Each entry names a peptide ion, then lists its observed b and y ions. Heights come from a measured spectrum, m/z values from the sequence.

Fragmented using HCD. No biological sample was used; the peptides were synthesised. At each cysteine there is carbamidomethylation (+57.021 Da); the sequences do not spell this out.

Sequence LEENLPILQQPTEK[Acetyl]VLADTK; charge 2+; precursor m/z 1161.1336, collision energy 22
248.16/11% <y2>,
363.19/13% <y3>,
434.22/14% <y4>,
486.22/9% <b4>,
547.31/14% <y5>,
599.30/75% <b5>,
809.44/25% <b7>,
861.99/100% <y15^2>,
918.53/10% <y16^2>,
922.52/23% <b8>,
1040.07/25% <y18^2>,
1050.58/29% <b9>,
1143.63/69% <y10>,
1178.64/33% <b10>,
1271.68/26% <y11>,
1399.74/35% <y12>,
1512.83/37% <y13>,
1722.96/74% <y15>

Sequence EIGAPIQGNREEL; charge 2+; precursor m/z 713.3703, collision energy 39
132.10/7% <y1>,
243.13/23% <b2>,
300.16/26% <b3>,
371.19/3% <b4>,
468.25/2% <b5>,
528.28/6% <y9^2>,
546.29/6% <y4>,
660.33/6% <y5>,
717.35/39% <y6>,
845.41/55% <y7>,
958.50/24% <y8>,
1055.55/100% <y9>,
1126.59/4% <y10>,
1183.61/34% <y11>

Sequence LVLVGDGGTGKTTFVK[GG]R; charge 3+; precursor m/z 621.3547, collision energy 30
175.12/7% <y1>,
213.16/51% <b2>,
326.24/16% <b3>,
417.26/3% <y2>,
425.31/1% <b4>,
497.30/1% <y7^2>,
516.33/2% <y3>,
525.81/1% <y8^2>,
576.33/2% <y9^2>,
604.84/4% <y10^2>,
633.35/25% <y11^2>,
663.39/5% <y4>,
690.87/10% <y12^2>,
719.38/86% <y13^2>,
764.44/6% <y5>,
768.91/64% <y14^2>,
812.45/2% <b9>,
825.45/100% <y15^2>,
865.49/14% <y6>,
874.99/8% <y16^2>,
993.58/3% <y7>,
1050.61/6% <y8>,
1151.65/1% <y9>,
1208.67/1% <y10>,
1265.70/1% <y11>,
1437.74/2% <y13>

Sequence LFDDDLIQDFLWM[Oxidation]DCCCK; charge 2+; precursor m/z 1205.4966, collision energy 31
261.16/39% <b2>,
307.14/28% <y2>,
376.19/31% <b3>,
467.17/37% <y3>,
491.21/21% <b4>,
606.24/80% <b5>,
627.20/87% <y4>,
719.32/71% <b6>,
742.23/100% <y5>,
832.41/18% <b7>,
889.27/84% <y6>,
1075.35/97% <y7>,
1188.43/41% <y8>,
1335.50/28% <y9>,
1450.53/36% <y10>,
1578.58/23% <y11>,
1691.67/6% <y12>

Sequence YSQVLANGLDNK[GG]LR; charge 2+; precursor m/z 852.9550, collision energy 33
175.12/14% <y1>,
251.10/6% <b2>,
288.20/5% <y2>,
379.16/36% <b3>,
478.23/24% <b4>,
591.31/7% <b5>,
644.38/37% <y4>,
759.41/20% <y5>,
872.49/14% <y6>,
929.52/60% <y7>,
1043.56/64% <y8>,
1114.60/100% <y9>,
1227.68/82% <y10>,
1326.75/23% <y11>

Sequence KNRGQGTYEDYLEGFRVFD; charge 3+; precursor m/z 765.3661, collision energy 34
134.04/6% <y1>,
281.11/9% <y2>,
292.67/1% <b5^2>,
321.18/2% <b6^2>,
371.70/14% <b7^2>,
380.18/1% <y3>,
399.25/6% <b3>,
453.23/18% <b8^2>,
456.27/3% <b4>,
517.75/22% <b9^2>,
536.28/12% <y4>,
573.28/1% <y9^2>,
575.27/99% <b10^2>,
584.33/11% <b5>,
641.35/9% <b6>,
656.80/27% <b11^2>,
683.35/13% <y5>,
713.34/9% <b12^2>,
740.37/98% <y6>,
742.40/14% <b7>,
777.86/4% <b13^2>,
869.42/100% <y7>,
905.46/8% <b8>,
957.96/5% <b16^2>,
982.50/48% <y8>,
1007.49/4% <b17^2>,
1026.48/1% <y17^2>,
1034.50/8% <b9>,
1083.50/3% <y18^2>,
1145.56/17% <y9>,
1149.53/23% <b10>,
1260.59/10% <y10>,
1312.59/4% <b11>,
1389.63/3% <y11>

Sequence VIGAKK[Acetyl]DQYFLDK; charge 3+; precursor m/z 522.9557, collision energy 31
147.11/6% <y1>,
213.16/9% <b2>,
262.14/12% <y2>,
375.22/7% <y3>,
522.29/7% <y4>,
613.82/18% <y9^2>,
649.34/5% <y10^2>,
677.85/100% <y11^2>,
685.36/5% <y5>,
734.40/26% <y12^2>,
813.41/4% <y6>,
928.44/12% <y7>,
1098.55/13% <y8>,
1226.64/3% <y9>

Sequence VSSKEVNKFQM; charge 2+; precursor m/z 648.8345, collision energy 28
150.06/12% <y1>,
187.11/38% <b2>,
278.12/50% <y2>,
510.28/25% <b9^2>,
512.27/25% <y8^2>,
531.28/38% <b5>,
555.78/75% <y9^2>,
574.31/100% <b10^2>,
599.30/88% <y10^2>,
630.35/50% <b6>,
667.32/25% <y5>,
744.39/25% <b7>,
766.39/38% <y6>,
872.48/25% <b8>,
895.43/50% <y7>,
1019.55/50% <b9>

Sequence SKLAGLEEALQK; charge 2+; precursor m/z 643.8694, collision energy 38
147.11/20% <y1>,
216.13/100% <b2>,
275.17/28% <y2>,
329.22/54% <b3>,
388.26/35% <y3>,
400.26/18% <b4>,
457.28/5% <b5>,
459.29/35% <y4>,
570.36/6% <b6>,
588.34/24% <y5>,
600.35/4% <y11^2>,
717.38/19% <y6>,
828.45/5% <b8>,
830.46/9% <y7>,
887.48/47% <y8>,
899.48/10% <b9>,
958.52/55% <y9>,
1012.57/4% <b10>,
1071.60/37% <y10>

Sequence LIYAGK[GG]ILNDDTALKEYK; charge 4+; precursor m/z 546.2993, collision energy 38
147.11/44% <y1>,
227.18/93% <b2>,
310.18/100% <y2>,
340.70/4% <y5^2>,
376.22/9% <y6^2>,
390.24/13% <b3>,
426.74/18% <y7^2>,
439.22/39% <y3>,
461.28/4% <b4>,
541.77/15% <y9^2>,
555.63/5% <y13^3>,
567.31/72% <y4>,
598.79/31% <y10^2>,
655.34/38% <y11^2>,
680.40/55% <y5>,
711.88/22% <y12^2>,
751.43/48% <y6>,
760.44/17% <b6>,
832.95/5% <y13^2>,
852.48/43% <y7>,
861.46/5% <y14^2>,
873.52/3% <b7>,
896.98/6% <y15^2>,
967.51/32% <y8>,
978.51/2% <y16^2>,
1082.54/31% <y9>,
1196.58/40% <y10>,
1309.66/30% <y11>,
1422.75/14% <y12>

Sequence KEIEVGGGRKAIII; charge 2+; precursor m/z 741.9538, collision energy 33
245.19/11% <y2>,
258.14/18% <b2>,
371.23/23% <b3>,
492.32/4% <y10^2>,
500.27/19% <b4>,
527.80/5% <b10^2>,
556.84/5% <y11^2>,
563.32/22% <b11^2>,
599.34/22% <b5>,
613.39/25% <y12^2>,
619.86/72% <b12^2>,
656.36/4% <b6>,
676.41/87% <b13^2>,
677.91/12% <y13^2>,
770.52/4% <y7>,
827.55/13% <y8>,
884.57/100% <y9>,
983.64/62% <y10>,
1112.68/57% <y11>,
1125.64/5% <b11>,
1225.76/41% <y12>,
1238.72/8% <b12>,
1354.81/22% <y13>

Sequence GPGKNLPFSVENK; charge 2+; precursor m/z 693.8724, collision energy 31
147.11/16% <y1>,
155.08/16% <b2>,
212.10/8% <b3>,
261.16/51% <y2>,
340.20/29% <b4>,
390.20/25% <y3>,
406.23/1% <b8^2>,
449.74/3% <b9^2>,
454.24/15% <b5>,
489.27/13% <y4>,
499.28/1% <b10^2>,
563.80/3% <b11^2>,
567.32/53% <b6>,
576.30/19% <y5>,
588.32/10% <y10^2>,
616.84/5% <y11^2>,
620.82/3% <b12^2>,
664.38/3% <b7>,
665.36/13% <y12^2>,
723.37/6% <y6>,
811.45/8% <b8>,
820.42/100% <y7>,
898.48/7% <b9>,
933.50/20% <y8>,
997.55/14% <b10>,
1047.55/35% <y9>,
1126.59/12% <b11>,
1175.64/2% <y10>,
1232.66/10% <y11>,
1240.63/4% <b12>

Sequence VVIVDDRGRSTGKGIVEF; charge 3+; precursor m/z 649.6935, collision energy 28
166.09/58% <y1>,
199.14/58% <b2>,
295.13/19% <y2>,
312.23/14% <b3>,
394.20/6% <y3>,
505.79/6% <b9^2>,
526.32/3% <b5>,
628.34/3% <b12^2>,
641.35/6% <b6>,
653.86/39% <y12^2>,
692.40/14% <y6>,
711.38/17% <y13^2>,
720.90/17% <b14^2>,
768.89/6% <y14^2>,
777.44/67% <b15^2>,
818.43/17% <y15^2>,
826.98/100% <b16^2>,
874.97/64% <y16^2>,
891.50/47% <b17^2>,
924.50/14% <y17^2>